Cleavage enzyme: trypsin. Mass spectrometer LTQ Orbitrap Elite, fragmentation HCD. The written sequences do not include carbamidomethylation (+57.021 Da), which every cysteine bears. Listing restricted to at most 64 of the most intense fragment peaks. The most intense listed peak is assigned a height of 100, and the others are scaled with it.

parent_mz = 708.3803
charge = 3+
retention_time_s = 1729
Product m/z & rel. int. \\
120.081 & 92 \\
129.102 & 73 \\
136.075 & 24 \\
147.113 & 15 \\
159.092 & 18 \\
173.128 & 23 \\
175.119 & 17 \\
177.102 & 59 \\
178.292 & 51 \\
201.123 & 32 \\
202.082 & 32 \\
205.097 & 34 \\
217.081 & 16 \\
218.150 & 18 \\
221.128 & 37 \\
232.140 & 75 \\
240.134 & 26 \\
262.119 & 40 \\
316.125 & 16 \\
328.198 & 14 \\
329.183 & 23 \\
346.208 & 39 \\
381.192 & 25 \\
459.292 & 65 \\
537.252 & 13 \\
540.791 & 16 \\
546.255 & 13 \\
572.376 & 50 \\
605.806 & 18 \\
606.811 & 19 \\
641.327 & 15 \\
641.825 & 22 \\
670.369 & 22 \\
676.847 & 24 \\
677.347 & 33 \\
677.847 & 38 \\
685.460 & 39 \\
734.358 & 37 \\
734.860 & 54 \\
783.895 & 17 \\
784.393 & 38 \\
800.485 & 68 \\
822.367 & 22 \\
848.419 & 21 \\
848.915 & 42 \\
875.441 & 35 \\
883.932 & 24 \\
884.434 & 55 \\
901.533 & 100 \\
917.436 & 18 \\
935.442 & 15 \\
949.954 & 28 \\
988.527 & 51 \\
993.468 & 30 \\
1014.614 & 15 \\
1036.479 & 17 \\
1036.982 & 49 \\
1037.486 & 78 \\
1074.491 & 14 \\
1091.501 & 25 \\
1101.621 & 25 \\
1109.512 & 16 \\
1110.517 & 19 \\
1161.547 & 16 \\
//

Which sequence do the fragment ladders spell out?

The precursor sits at m/z 708.3803 with charge 3+, so the neutral mass is 2122.119 Da.

y ions in order from the C-terminus, measured from water plus a proton (19.018):
y1 147.113: +128.095 = K
y2 218.150: +71.037 = A
y3 346.208: +128.058 = Q
y4 459.292: +113.084 = L/I
y5 572.376: +113.084 = L/I
y6 685.460: +113.084 = L/I
y7 800.485: +115.025 = D
y8 901.533: +101.048 = T
y9 1014.614: +113.081 = L/I
Remaining mass between the last y ion and MH+: 1108.51 = a stretch that the mass alone does not identify

b fragments, read from the N-terminus, starting with one proton (1.007):
b ion 822.367: +821.360 = a stretch that the mass alone does not identify
b ion 935.442: +113.075 = L/I
b ion 1109.512: +174.070 = a mass that would fit S + S

Together the steps give {821.360}L{174.070}LTDLLLQAK, with each open stretch written as its mass. Each L may be isoleucine.

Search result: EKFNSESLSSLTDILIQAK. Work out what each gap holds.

EKFNSES weighs 821.356, for the gap of 821.360.
SS weighs 174.064, for the gap of 174.070.
The whole peptide comes to 2122.116 Da, against 2122.119 measured.

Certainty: 0.99
Fragment matches:
147.113  y1 +K
218.150  y2 +A
346.208  y3 +Q
459.292  y4 +I
572.376  y5 +L
685.460  y6 +I
800.485  y7 +D
901.533  y8 +T
1014.614  y9 +L
822.367  b7
935.442  b8 +L
1109.512  b10 +SS
129.102  y1-H2O
201.123  y2-NH3
328.198  y3-H2O
329.183  y3-NH3
240.134  b2-H2O
917.436  b8-H2O
1091.501  b10-H2O
546.255  b10-H2O 2+
120.081  immonium F
1110.517  b10 isotope